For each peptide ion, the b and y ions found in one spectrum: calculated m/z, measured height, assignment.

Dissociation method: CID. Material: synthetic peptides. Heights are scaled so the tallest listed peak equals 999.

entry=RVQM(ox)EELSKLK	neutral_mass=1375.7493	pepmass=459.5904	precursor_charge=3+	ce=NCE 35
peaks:
147.113 116 y1
192.621 33 b3^2
238.166 11 y4^2
256.177 155 b2
260.197 132 y2
266.139 202 b4^2
294.708 175 y5^2
330.660 223 b5^2
359.229 166 y6^2
384.235 613 b3
388.292 219 y3
395.182 276 b6^2
451.724 302 b7^2
475.324 684 y4
495.240 34 b8^2
531.271 483 b4
559.287 89 b9^2
561.297 88 y9^2
588.408 999 y5
610.831 59 y10^2
615.829 298 b10^2
660.313 545 b5
717.451 266 y6
789.356 400 b6
846.493 114 y7
902.440 29 b7
989.472 49 b8
993.529 5 y8
1117.567 9 b9

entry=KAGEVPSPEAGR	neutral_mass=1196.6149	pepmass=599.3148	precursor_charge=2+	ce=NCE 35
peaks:
175.119 4 y1
200.139 17 b2
232.140 3 y2
257.161 5 b3
303.178 62 y3
335.182 2 b7^2
357.182 41 y7^2
386.203 37 b4
406.717 5 y8^2
432.220 3 y4
471.238 6 y9^2
485.272 310 b5
512.259 4 b11^2
529.273 38 y5
535.267 14 y11^2
582.325 37 b6
616.305 23 y6
669.357 19 b7
713.358 999 y7
766.409 2 b8
812.426 194 y8
895.452 76 b9
941.469 22 y9
966.489 7 b10
998.490 150 y10
1023.511 15 b11
1069.527 172 y11

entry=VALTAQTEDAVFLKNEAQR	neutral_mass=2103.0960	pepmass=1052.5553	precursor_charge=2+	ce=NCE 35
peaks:
303.178 8 y2
374.215 76 y3
385.245 31 b4
456.282 56 b5
503.257 102 y4
584.340 54 b6
588.330 13 y10^2
617.300 408 y5
685.388 44 b7
710.365 22 y12^2
744.409 11 b14^2
745.395 534 y6
801.430 17 b15^2
814.430 45 b8
824.918 117 y14^2
858.479 483 y7
860.437 240 y15^2
901.470 86 b17^2
910.961 474 y16^2
929.457 244 b9
965.499 47 b18^2
967.503 331 y17^2
1000.495 152 b10
1003.021 146 y18^2
1005.548 999 y8
1099.563 91 b11
1104.616 331 y9
1175.653 981 y10
1246.631 56 b12
1290.680 388 y11
1359.715 57 b13
1419.723 264 y12
1487.810 17 b14
1520.770 388 y13
1601.853 33 b15
1648.829 117 y14
1719.866 82 y15
1730.896 64 b16
1801.933 14 b17
1820.914 19 y16
1929.992 27 b18
1933.998 7 y17

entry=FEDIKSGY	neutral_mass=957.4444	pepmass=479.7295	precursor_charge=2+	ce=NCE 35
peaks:
182.081 59 y1
239.103 9 y2
277.118 391 b2
284.160 1 y5^2
317.166 11 b5^2
326.135 18 y3
341.674 1 y6^2
360.682 1 b6^2
389.193 24 b7^2
392.145 151 b3
406.195 6 y7^2
454.230 126 y4
505.229 35 b4
567.314 129 y5
633.324 9 b5
682.341 999 y6
720.356 11 b6
777.378 76 b7
811.383 66 y7

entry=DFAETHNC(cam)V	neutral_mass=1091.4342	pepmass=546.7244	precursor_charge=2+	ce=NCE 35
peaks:
263.103 468 b2
265.113 5 y4^2
278.117 59 y2
315.637 2 y5^2
334.140 230 b3
351.148 11 b6^2
380.158 10 y6^2
392.160 63 y3
408.170 91 b7^2
415.677 171 y7^2
463.182 179 b4
488.185 909 b8^2
529.219 508 y4
564.230 35 b5
630.266 466 y5
701.289 81 b6
759.309 508 y6
815.332 141 b7
830.346 999 y7
975.362 163 b8
977.415 12 y8

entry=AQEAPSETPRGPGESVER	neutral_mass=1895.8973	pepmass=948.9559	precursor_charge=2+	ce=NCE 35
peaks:
304.162 10 y2
329.146 34 b3
400.183 13 b4
403.230 14 y3
490.262 196 y4
493.754 12 y9^2
497.235 6 b5
534.259 5 b10^2
542.281 39 y10^2
562.770 13 b11^2
584.267 17 b6
592.805 233 y11^2
611.297 6 b12^2
619.305 13 y5
639.807 8 b13^2
657.326 20 y12^2
676.326 17 y6
700.842 18 y13^2
704.329 2 b14^2
713.310 25 b7
747.845 3 b15^2
749.368 161 y14^2
773.379 95 y7
784.887 999 y15^2
797.379 13 b16^2
814.358 24 b8
830.400 276 y8
849.408 84 y16^2
911.411 9 b9
913.437 33 y17^2
986.501 5 y9
1067.512 157 b10
1083.554 49 y10
1124.533 75 b11
1184.602 63 y11
1221.586 4 b12
1278.607 21 b13
1313.644 4 y12
1400.676 3 y13
1407.650 200 b14
1494.682 13 b15
1497.729 15 y14
1568.766 2 y15
1593.750 17 b16
1697.809 1 y16
1722.793 158 b17

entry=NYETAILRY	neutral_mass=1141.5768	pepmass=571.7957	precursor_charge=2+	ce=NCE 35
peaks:
182.081 132 y1
278.114 284 b2
318.197 2 y5^2
338.182 258 y2
407.156 210 b3
433.243 12 y7^2
451.266 325 y3
481.259 999 b8^2
508.204 107 b4
514.774 83 y8^2
564.350 294 y4
579.241 40 b5
635.388 197 y5
692.325 149 b6
736.435 401 y6
805.409 135 b7
865.478 580 y7
961.510 284 b8
1028.541 9 y8